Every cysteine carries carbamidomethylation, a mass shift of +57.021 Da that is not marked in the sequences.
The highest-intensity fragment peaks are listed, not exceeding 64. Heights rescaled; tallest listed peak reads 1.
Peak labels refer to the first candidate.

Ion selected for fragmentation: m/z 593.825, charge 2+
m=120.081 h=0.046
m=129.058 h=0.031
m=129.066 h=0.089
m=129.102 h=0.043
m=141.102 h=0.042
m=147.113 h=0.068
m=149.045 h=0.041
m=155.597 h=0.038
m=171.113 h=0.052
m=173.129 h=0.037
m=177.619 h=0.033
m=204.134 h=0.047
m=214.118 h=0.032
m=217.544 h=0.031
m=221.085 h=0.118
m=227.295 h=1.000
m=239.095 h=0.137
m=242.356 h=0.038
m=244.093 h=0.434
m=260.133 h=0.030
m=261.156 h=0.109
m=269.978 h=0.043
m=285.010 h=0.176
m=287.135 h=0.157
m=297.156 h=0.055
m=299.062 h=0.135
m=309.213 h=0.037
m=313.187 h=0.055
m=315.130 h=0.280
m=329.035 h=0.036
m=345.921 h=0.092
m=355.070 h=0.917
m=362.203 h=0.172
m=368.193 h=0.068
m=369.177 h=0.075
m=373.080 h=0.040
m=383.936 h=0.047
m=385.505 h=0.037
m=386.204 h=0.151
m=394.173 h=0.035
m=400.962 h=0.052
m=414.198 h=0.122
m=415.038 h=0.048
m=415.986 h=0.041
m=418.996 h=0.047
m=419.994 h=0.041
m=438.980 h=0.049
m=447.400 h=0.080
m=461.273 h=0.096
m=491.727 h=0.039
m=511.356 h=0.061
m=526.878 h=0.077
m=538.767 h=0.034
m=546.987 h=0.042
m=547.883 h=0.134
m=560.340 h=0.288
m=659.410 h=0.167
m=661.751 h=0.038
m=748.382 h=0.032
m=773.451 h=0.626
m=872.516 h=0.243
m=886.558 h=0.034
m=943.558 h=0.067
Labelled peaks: 147.113 = y_1 +K, 204.134 = y_2 +G, 261.156 = y_3 +G, 362.203 = y_4 +T, 461.273 = y_5 +V, 560.340 = y_6 +V, 659.410 = y_7 +V, 773.451 = y_8 +N, 872.516 = y_9 +V, 943.558 = y_10 +A, 129.066 = b_2 +AG, 244.093 = b_3 +D, 315.130 = b_4 +A, 414.198 = b_5 +V, 129.102 = y_1-H2O, 287.135 = a_4, 386.204 = a_5, 313.187 = VNV internal
First choice: AGDAVNVVVTGGK, high
Chemical formula: C50H87N15O18 | Monoisotopic mass: 1185.6354 Da | Matched intensity: 43% | From protein: EMILIN-2 (EMILIN2, Q9BXX0) | Taxon: Homo sapiens | Precursor neutral mass: 1185.635 Da

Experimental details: Material from Homo sapiens was analysed. Proteins were cut into peptides with trypsin. Precursors were fragmented using HCD; instrument: Orbitrap Exploris 480.